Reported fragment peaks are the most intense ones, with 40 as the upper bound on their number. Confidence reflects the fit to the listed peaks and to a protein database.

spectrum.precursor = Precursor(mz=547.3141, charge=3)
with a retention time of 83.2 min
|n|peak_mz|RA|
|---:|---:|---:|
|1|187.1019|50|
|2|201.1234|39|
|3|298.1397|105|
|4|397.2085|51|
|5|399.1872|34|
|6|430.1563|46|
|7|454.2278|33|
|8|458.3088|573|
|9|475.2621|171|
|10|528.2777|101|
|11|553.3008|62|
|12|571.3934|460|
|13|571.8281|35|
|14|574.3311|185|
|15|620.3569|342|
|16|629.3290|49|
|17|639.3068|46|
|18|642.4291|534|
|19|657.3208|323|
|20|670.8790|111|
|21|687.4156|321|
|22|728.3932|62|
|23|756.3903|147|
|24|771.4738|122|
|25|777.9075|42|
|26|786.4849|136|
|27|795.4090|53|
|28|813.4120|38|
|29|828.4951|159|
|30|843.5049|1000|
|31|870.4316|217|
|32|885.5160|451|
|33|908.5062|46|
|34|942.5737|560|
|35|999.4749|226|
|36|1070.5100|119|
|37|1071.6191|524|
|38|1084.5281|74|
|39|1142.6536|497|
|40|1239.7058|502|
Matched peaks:
- 475.2621: y4
- 574.3311: y5
- 687.4156: y6
- 786.4849: y7
- 843.5049: y8
- 942.5737: y9
- 1071.6191: y10
- 1142.6536: y11
- 571.8281: y11^2
- 1239.7058: y12
- 620.3569: y12^2
- 670.8790: y13^2
- 201.1234: internal-SI
- 298.1397: internal-PAE
- 397.2085: internal-PAEV
- 399.1872: internal-TPAE
- 454.2278: internal-PAEVG
- 553.3008: internal-PAEVGV
Candidates, best first:
- VSITPAEVGVLVGKDR (confidence 90%)
Molecular formula: C72H126N20O23; Precursor error: -6.1 ppm; Intensity explained: 54%; Protein: Profilin-1 (Pfn1, P62962); Species: Mus musculus; Peptide ends: one end was not made by the enzyme; Order not fixed by the main ion series: V1-I3, G13-R16

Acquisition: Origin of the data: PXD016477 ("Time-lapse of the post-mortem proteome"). The sample originates from Mus musculus. Conditions of this sample: strain: CBB6F1; material: mandible (dentary); genotype: wild type; treatment: post-mortem at 21 °C; time: 24 h post-mortem. Proteins were proteolysed with trypsin. Acquired on Q Exactive.